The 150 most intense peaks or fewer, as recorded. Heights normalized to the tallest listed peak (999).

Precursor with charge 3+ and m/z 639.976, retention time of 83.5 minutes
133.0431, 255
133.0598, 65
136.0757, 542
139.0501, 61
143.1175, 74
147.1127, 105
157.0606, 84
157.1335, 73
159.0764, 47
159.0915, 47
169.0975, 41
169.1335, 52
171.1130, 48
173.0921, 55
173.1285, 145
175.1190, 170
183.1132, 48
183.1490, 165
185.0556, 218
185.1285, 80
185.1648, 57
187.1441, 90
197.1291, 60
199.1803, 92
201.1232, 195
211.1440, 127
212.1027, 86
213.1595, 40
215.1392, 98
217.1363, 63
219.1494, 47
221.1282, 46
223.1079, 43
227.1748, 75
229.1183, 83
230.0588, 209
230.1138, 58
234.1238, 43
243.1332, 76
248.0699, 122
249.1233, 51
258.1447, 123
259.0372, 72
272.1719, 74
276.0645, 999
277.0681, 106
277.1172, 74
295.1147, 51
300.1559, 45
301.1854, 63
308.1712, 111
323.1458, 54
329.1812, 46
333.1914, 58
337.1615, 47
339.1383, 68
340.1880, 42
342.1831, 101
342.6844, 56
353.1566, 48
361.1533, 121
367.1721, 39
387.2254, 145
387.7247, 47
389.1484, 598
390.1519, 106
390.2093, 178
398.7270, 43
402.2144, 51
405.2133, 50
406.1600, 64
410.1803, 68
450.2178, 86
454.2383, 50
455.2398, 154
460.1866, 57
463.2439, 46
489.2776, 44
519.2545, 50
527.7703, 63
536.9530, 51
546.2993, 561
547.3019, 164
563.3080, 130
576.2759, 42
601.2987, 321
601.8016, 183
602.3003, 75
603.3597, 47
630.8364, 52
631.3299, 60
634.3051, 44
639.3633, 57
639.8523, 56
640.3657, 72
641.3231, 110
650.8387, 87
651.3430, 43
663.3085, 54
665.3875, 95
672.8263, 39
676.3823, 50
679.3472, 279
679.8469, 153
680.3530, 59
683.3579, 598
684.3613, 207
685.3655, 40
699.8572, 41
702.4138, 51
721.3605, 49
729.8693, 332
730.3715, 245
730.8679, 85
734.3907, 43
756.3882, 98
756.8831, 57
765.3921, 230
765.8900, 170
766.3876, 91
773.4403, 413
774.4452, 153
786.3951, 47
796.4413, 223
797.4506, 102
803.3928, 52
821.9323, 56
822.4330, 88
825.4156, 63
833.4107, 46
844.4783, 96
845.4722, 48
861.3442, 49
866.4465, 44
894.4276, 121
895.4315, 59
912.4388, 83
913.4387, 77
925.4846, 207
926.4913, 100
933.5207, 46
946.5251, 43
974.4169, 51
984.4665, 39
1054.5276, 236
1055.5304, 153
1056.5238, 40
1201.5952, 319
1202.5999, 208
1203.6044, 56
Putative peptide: C(+57.02)DLATGVFEEIHGVSQR [99%]
Mods: carbamidomethylation on C1 | Formula: C81H128N24O28S | Calculated mass: 1916.9051 Da | Explained intensity: 62% | Protein: Kelch repeat-containing protein (GL50803_0015054, A8BQU3) | Position in protein: 112-128 | Taxon: Giardia intestinalis | Observed mass: 1916.906 Da
What each peak is:
- a1, 133.0431
- internal LA-CO, 157.1335
- internal TG, 159.0764
- internal AT, 173.0921
- y1, 175.1190
- internal LA, 185.1285
- internal DL-CO, 201.1232
- internal ATG-H2O, 212.1027
- internal EI-CO, 215.1392
- internal DL, 229.1183
- internal ATG, 230.1138
- internal EI, 243.1332
- a2, 248.0699
- internal FE-CO, 249.1233
- internal TGV, 258.1447
- b2, 276.0645
- b2 iso1, 277.0681
- internal FE, 277.1172
- internal DLA, 300.1559
- internal IHG, 308.1712
- internal ATGV, 329.1812
- y6 2+, 342.1831
- y6 2+ iso1, 342.6844
- a3, 361.1533
- b3, 389.1484
- b3 iso1, 390.1519
- y3, 390.2093
- y7 2+, 398.7270
- internal TGVF, 405.2133
- internal FEE, 406.1600
- y8-H2O 2+, 454.2383
- b4, 460.1866
- y8 2+, 463.2439
- y4, 489.2776
- y9-NH3 2+, 519.2545
- y9 2+, 527.7703
- y5, 546.2993
- y5 iso1, 547.3019
- y10 2+, 601.2987
- y10 2+ iso1, 601.8016
- y10 2+ iso2, 602.3003
- y11 2+, 650.8387
- y11 2+ iso1, 651.3430
- y12 2+, 679.3472
- y12 2+ iso1, 679.8469
- y12 2+ iso2, 680.3530
- y6, 683.3579
- y6 iso1, 684.3613
- y6 iso2, 685.3655
- y13-NH3 2+, 721.3605
- y13 2+, 729.8693
- y13 2+ iso1, 730.3715
- y13 2+ iso2, 730.8679
- y14-H2O 2+, 756.3882
- y14-H2O 2+ iso1, 756.8831
- y14 2+, 765.3921
- y14 2+ iso1, 765.8900
- y14 2+ iso2, 766.3876
- y7, 796.4413
- y7 iso1, 797.4506
- y15 2+, 821.9323
- y15 2+ iso1, 822.4330
- y8, 925.4846
- y8 iso1, 926.4913
- y9, 1054.5276
- y9 iso1, 1055.5304
- y10, 1201.5952
- y10 iso1, 1202.5999
- y10 iso2, 1203.6044

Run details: This one is from Giardia lamblia ATCC 50803. Recorded for this sample: material: trophozoite cells; medium: TYI-S-33; strain: WB-C6; genotype: parental, metronidazole sensitive. Protein cleavage by trypsin. Recorded with HCD fragmentation (instrument: Q Exactive Plus).